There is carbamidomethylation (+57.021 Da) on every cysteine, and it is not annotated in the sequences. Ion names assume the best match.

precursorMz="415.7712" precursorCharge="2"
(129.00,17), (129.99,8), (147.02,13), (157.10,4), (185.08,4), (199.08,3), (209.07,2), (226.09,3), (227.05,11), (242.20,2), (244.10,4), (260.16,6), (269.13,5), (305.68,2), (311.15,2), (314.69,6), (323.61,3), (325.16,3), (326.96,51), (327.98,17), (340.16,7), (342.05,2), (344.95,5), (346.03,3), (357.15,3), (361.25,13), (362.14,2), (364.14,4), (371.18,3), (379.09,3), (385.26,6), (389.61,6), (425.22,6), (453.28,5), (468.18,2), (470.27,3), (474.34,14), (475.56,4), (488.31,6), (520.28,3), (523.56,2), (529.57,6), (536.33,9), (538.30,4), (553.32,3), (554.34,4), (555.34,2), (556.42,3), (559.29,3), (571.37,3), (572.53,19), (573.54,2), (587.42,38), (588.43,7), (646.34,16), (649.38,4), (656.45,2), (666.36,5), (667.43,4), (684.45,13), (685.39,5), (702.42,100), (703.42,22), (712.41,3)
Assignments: 147.02 (y1 +K), 260.16 (y2 +L), 361.25 (y3 +T), 474.34 (y4 +I), 587.42 (y5 +L), 702.42 (y6 +D), 244.10 (b2 +KD), 357.15 (b3 +L), 470.27 (b4 +I), 571.37 (b5 +T), 684.45 (b6 +L), 242.20 (y2-H2O), 226.09 (b2-H2O), 227.05 (b2-NH3), 340.16 (b3-NH3), 453.28 (b4-NH3), 553.32 (b5-H2O), 554.34 (b5-NH3), 362.14 (y3 iso1), 588.43 (y5 iso1), 703.42 (y6 iso1)
Proposed sequence: KDLITLK (secure)
Mods: none
Calculated monoisotopic mass: 829.5273 Da
Mass error: +0.7 ppm
Matched intensity: 50%
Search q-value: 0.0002
Protein: Adenylyl-sulfate kinase (met14, Q9P7G9)
Residues: 196-202
Species: Schizosaccharomyces pombe
Precursor neutral mass: 829.528 Da
Residues the ladder does not order: none

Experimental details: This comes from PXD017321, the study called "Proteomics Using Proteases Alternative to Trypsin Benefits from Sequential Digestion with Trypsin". This sample is of Schizosaccharomyces pombe OY26 origin. Sample conditions: strain: oy26; material: whole cell lysate; extract: in-gel digest with GluC. Protease used: Glu-C. Spectra were acquired by CID fragmentation; the instrument was LTQ Orbitrap Elite. Fragments were measured at unit resolution, so match them within 0.5 m/z.